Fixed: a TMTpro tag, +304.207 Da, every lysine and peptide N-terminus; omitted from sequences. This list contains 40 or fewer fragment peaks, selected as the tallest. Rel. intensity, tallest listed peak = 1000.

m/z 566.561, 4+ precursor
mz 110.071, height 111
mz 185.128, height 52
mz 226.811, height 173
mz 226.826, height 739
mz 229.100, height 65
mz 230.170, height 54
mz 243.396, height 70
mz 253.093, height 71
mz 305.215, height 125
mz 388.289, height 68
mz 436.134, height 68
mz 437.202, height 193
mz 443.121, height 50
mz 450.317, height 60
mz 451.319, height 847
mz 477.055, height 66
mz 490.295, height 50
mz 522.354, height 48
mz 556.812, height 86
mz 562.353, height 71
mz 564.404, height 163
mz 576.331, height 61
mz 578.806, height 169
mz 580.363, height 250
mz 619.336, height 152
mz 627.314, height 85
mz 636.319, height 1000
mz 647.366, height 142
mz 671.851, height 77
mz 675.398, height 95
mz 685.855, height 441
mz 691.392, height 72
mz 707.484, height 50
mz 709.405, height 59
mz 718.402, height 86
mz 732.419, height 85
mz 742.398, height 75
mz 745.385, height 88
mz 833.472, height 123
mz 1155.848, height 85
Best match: ANELTWHDVLAEEK, probability 99%
Calculated mass: 2262.2141 Da | Cleavages seen: 11 of 13 | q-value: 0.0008 | Measured neutral mass: 2262.215 Da | Residues the ladder does not order: A1-N2, W6-H7
Annotation:
m/z 110.071: imm(H)
m/z 185.128: int LA
m/z 253.093: int HD
m/z 305.215: intact tag
m/z 451.319: y(1)
m/z 490.295: b(2)
m/z 562.353: y(2)-H2O
m/z 578.806: b(7)++
m/z 580.363: y(2)
m/z 619.336: b(3)
m/z 627.314: b(8)-H2O++
m/z 636.319: b(8)++
m/z 685.855: b(9)++
m/z 691.392: y(3)-H2O
m/z 709.405: y(3)
m/z 732.419: b(4)
m/z 742.398: b(10)++
m/z 833.472: b(5)

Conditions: The protease used was trypsin. The mass spectrometer was Orbitrap Fusion Lumos.